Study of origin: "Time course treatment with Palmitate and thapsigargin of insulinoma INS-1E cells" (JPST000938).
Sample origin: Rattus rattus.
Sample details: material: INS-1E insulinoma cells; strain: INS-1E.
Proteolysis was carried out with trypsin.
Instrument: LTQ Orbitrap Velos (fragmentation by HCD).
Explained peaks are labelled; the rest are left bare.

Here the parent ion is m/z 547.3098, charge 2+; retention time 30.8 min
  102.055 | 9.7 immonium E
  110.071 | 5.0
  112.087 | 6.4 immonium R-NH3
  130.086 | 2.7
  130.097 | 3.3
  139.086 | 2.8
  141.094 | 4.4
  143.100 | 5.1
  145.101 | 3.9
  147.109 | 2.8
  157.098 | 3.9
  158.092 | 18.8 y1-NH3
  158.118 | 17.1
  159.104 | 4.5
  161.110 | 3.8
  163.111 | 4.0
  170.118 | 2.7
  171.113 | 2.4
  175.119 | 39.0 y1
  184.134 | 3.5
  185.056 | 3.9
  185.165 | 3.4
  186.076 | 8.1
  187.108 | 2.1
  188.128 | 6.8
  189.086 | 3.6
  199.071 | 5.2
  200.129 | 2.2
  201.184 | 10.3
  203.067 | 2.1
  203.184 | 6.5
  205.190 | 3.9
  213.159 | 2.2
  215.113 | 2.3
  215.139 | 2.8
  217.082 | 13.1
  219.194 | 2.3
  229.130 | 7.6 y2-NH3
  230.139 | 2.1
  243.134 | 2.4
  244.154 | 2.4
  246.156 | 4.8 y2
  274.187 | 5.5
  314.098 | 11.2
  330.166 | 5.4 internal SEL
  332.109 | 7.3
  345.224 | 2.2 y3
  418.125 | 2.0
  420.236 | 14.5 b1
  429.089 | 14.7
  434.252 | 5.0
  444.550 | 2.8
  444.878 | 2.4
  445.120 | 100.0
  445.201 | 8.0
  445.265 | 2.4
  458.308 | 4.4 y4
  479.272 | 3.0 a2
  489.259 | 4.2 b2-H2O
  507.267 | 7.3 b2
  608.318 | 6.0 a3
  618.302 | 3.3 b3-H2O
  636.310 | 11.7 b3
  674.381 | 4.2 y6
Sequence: (+304.21)-DSELVAR (99%)
Modified residues: an iTRAQ 8-plex tag on the N-terminus
Monoisotopic mass: 1092.6082 Da
Precursor error: -2.9 ppm
Explained intensity: 32%
Protein: Sphingosine-1-phosphate phosphatase 2 (Sgpp2, A0ABK0LUJ0)
Position in protein: 10-16
Neutral mass: 1092.605 Da
Order taken from the database: none